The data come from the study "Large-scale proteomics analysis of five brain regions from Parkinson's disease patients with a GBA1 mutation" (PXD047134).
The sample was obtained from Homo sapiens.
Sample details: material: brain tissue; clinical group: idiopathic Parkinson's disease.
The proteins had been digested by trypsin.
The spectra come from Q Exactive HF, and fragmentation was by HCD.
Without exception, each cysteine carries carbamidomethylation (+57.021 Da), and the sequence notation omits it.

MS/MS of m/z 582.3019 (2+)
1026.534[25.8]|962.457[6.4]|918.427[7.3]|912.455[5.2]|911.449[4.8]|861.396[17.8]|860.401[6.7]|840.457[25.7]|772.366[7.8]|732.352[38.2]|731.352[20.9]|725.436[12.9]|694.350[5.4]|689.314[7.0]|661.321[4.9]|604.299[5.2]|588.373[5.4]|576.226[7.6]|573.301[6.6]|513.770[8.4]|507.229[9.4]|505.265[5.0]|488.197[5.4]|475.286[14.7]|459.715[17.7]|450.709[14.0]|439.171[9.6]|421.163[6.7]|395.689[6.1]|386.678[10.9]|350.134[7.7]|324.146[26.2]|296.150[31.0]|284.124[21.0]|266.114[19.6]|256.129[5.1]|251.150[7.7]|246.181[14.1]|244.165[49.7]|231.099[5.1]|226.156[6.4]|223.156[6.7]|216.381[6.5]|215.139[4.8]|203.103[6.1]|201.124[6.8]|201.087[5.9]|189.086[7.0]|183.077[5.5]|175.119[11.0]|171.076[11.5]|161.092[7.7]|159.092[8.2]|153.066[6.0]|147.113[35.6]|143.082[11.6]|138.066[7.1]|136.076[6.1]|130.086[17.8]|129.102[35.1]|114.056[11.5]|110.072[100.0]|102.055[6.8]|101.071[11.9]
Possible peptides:
1) HWDHLTQVK | 99%
Modifications: none
Calculated monoisotopic mass: 1162.5883 Da
Precursor mass error: +0.8 ppm
Matched intensity: 58%
Bonds covered: 8 of 8
Protein match: Enoyl-CoA hydratase, mitochondrial (ECHS1, P30084)
Residues: 119-127
Taxon: Homo sapiens
Neutral mass: 1162.589 Da
Ions assigned: imm(H) (110.072) | y1 (147.113) | y1-H2O (129.102) | a2 (296.150) | b2 (324.146) | y8 (1026.534) | y7 (840.457) | y1-NH3 (130.086) | b7²⁺ (459.715) | y4 (475.286) | y2 (246.181) | b7-H2O²⁺ (450.709) | y6 (725.436) | imm(Q) (101.071) | b6-H2O²⁺ (386.678) | b3 (439.171) | y8²⁺ (513.770) | imm(W) (159.092) | b6-H2O (772.366) | int HL (251.150) | b4 (576.226) | b7 (918.427) | b5 (689.314) | int HL-CO (223.156) | b3-H2O (421.163) | p-H2O²⁺ (573.301) | b6²⁺ (395.689) | y5 (588.373) | y8-NH3²⁺ (505.265) | a5 (661.321) | int LT (215.139)